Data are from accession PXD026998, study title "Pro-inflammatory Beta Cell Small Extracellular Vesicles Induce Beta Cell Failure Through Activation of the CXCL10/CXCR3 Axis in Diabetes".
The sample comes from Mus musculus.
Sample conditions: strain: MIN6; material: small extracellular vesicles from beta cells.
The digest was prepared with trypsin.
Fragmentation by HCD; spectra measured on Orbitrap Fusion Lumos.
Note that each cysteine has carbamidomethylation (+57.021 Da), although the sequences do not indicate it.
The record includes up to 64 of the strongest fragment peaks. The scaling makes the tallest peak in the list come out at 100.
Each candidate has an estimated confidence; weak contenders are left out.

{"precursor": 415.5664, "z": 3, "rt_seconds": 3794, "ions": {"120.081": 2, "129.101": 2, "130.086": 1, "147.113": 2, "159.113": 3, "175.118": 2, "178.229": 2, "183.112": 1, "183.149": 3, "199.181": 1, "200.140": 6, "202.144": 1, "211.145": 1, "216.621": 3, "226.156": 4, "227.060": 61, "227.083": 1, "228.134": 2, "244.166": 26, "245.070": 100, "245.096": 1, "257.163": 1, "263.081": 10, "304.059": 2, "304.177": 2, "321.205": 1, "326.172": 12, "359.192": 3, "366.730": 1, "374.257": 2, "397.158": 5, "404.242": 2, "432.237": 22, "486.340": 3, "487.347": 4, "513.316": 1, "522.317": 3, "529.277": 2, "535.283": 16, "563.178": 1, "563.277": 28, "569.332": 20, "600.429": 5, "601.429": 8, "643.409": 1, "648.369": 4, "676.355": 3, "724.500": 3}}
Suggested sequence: RFQMIPLDPK - confident
Modified residues: none
Calculated monoisotopic mass: 1243.6747 Da
Explained intensity: 38%
Cleavages seen: 7 of 9
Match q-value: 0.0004
Species: Mus musculus
Observed mass: 1243.677 Da
Order not shown by the fragments: R1-F2, P6-L7
Peak annotations: {"147.11": "y1", "244.17": "y2", "359.19": "y3", "569.33": "y5", "304.18": "b2", "432.24": "b3", "216.62": "b3^2+", "563.28": "b4", "676.36": "b5", "129.10": "y1-18", "130.09": "y1-17", "226.16": "y2-18", "404.24": "a3", "535.28": "a4", "648.37": "a5", "326.17": "int. PLD", "120.08": "Imm-F"}